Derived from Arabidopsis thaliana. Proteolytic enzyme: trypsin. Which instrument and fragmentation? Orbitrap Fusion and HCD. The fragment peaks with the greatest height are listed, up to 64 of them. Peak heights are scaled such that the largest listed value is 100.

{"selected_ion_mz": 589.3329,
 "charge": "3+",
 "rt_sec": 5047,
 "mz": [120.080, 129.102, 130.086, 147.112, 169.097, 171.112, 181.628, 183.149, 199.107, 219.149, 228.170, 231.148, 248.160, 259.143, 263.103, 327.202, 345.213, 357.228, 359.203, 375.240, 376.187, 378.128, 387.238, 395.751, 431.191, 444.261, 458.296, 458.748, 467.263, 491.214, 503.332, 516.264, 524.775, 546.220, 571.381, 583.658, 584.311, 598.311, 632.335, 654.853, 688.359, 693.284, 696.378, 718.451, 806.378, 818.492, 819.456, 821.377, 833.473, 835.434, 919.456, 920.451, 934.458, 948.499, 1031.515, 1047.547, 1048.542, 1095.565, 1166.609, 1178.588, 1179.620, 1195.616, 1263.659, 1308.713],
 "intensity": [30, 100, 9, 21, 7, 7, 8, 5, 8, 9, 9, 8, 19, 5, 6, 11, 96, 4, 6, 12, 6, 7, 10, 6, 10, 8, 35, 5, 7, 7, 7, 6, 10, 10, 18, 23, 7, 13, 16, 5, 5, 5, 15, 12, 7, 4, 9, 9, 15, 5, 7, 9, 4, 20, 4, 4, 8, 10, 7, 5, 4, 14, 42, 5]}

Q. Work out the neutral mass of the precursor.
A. Result 1764.977 Da; calc: (m/z − 1.00728) × 3.

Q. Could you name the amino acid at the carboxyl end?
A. It is lysine (K).

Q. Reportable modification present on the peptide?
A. The answer is no.

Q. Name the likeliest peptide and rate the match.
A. KFVKPAFDDFILPTK (confident, 99%)

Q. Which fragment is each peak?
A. 120.080 F immonium | 129.102 y1-H2O | 130.086 y1-NH3 | 147.112 y1 | 169.097 int. PA | 171.112 int. PT-CO | 199.107 int. PT | 228.170 int. VK | 248.160 y2 | 259.143 b2-NH3 | 263.103 int. FD | 327.202 y3-H2O | 345.213 y3 | 357.228 b3-H2O | 375.240 b3 | 376.187 int. DFI | 378.128 int. FDD | 431.191 int. PAFD | 444.261 int. KPAF | 458.296 y4 | 458.748 b8-NH3(2+) | 467.263 b8(2+) | 491.214 int. DDFI | 503.332 b4 | 516.264 b9-NH3(2+) | 524.775 b9(2+) | 546.220 int. PAFDD | 571.381 y5 | 583.658 p-NH3(3+) | 598.311 b10(2+) | 632.335 y11(2+) | 654.853 b11(2+) | 693.284 int. PAFDDF | 696.378 y12(2+) | 718.451 y6 | 818.492 b7 | 819.456 y14(2+) | 833.473 y7 | 948.499 y8 | 1031.515 b9-NH3 | 1048.542 b9 | 1095.565 y9 | 1166.609 y10 | 1178.588 b10-NH3 | 1195.616 b10 | 1263.659 y11 | 1308.713 b11